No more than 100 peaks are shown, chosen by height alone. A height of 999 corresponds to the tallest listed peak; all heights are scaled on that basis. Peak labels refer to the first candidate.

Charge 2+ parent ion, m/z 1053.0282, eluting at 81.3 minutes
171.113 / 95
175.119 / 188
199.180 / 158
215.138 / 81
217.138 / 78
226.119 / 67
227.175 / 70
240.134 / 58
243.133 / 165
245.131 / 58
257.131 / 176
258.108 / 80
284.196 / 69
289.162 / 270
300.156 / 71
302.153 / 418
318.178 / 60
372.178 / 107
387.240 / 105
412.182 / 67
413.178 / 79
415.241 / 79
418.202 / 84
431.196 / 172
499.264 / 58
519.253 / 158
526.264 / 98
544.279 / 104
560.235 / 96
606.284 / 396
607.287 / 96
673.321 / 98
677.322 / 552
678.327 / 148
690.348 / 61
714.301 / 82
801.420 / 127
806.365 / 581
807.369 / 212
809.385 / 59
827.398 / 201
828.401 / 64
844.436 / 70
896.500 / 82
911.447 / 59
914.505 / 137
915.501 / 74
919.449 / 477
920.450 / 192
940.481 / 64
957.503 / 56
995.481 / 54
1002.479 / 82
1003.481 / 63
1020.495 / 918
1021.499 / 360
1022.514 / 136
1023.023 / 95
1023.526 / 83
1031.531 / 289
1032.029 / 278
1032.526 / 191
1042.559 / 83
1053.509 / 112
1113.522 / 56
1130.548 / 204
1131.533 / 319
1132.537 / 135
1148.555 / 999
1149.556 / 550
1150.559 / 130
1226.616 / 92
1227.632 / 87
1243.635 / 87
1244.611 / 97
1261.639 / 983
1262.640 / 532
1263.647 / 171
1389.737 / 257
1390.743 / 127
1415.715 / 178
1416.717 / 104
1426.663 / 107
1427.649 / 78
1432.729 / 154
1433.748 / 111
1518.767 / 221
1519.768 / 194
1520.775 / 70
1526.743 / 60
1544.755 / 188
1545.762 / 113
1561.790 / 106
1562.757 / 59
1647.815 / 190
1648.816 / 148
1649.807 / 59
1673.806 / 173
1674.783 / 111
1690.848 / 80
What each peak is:
y1 175.12
y2 289.16
y3 418.20
y4 519.25
y5 606.28
y6 677.32
y7 806.37
y8 919.45
y9 1020.50
y10 1148.56
y11 1261.64
y12 1432.73
y13 1561.79
b2 171.11
b3 302.15
b4 415.24
b5 544.28
b6 673.32
b8 957.50
y9-18 1002.48
y10-18 1130.55
y10-17 1131.53
y11-18 1243.64
y11-17 1244.61
y12-17 1415.72
y13-17 1544.76
y14-17 1673.81
b5-18 526.26
b7-17 827.40
b8-17 940.48
a4 387.24
TL internal 215.14
ML-28 internal 217.14
LE internal 243.13
ML internal 245.13
LEE internal 372.18
GMLE internal 431.20
y5 13C 607.29
y6 13C 678.33
y7 13C 807.37
b7-17 13C 828.40
y8 13C 920.45
y9-18 13C 1003.48
y9 13C 1021.50
y10-17 13C 1132.54
y10 13C 1149.56
y10 13C2 1150.56
y11 13C 1262.64
y11 13C2 1263.65
y12-17 13C 1416.72
y13-17 13C 1545.76
Possible sequences:
- IGMLEEK(carb)LQTLEASTENR - 90%
Elemental formula: C87H149N25O33S
Theoretical neutral mass: 2104.0470 Da
Mass error: -2.5 ppm
Explained intensity: 69%
Backbone bonds with an ion: 16 of 17
Protein match: Coronin (DPMN_178952, A0A9D4EDQ1)
Species: Dreissena polymorpha
Precursor neutral mass: 2104.042 Da

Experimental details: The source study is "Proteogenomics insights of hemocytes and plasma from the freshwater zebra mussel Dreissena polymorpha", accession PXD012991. Species sampled: Dreissena polymorpha. Digestion enzyme: trypsin. The spectra were recorded on Q Exactive.